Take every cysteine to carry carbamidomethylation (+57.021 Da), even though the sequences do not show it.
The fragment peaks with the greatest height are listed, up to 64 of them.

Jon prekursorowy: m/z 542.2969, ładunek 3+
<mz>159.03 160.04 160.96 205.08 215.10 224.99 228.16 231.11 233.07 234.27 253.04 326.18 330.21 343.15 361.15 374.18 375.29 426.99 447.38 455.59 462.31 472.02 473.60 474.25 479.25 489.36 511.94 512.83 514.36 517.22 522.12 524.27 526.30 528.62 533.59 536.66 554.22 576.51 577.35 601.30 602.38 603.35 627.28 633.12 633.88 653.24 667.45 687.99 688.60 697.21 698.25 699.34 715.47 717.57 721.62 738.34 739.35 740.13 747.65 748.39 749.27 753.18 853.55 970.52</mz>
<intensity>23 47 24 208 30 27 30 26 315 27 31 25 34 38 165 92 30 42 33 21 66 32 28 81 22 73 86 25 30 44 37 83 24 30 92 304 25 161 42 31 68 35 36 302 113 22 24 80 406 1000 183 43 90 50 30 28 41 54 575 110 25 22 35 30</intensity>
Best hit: MTQLEVAHILDNLK
P(correct): 0.99
Modifications: none
Formula: C71H121N19O22S
Theoretical neutral mass: 1623.8654 Da
Precursor mass error: +2.1 ppm
Intensity explained: 63%
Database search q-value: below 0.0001
Protein's organism: Cutibacterium granulosum
Observed mass: 1623.869 Da
Peak annotations:
- a2, 205.08
- b2-H2O, 215.10
- b2, 233.07
- b3-H2O, 343.15
- b3, 361.15
- y3, 374.18
- y3 isotope, 375.29
- y8^2, 462.31
- b4, 474.25
- y4, 489.36
- y9^2, 511.94
- p-H2O^3, 536.66
- y10^2, 576.51
- y5, 602.38
- y11^2, 633.12
- y12-H2O^2, 687.99
- y12^2, 697.21
- y6, 715.47
- y13^2, 747.65

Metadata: Organism of origin: Cutibacterium granulosum DSM 20700. Proteolysis was carried out with trypsin. Instrument = Orbitrap Fusion Lumos; fragmentation = CID. Fragment m/z values are accurate only to about 0.5.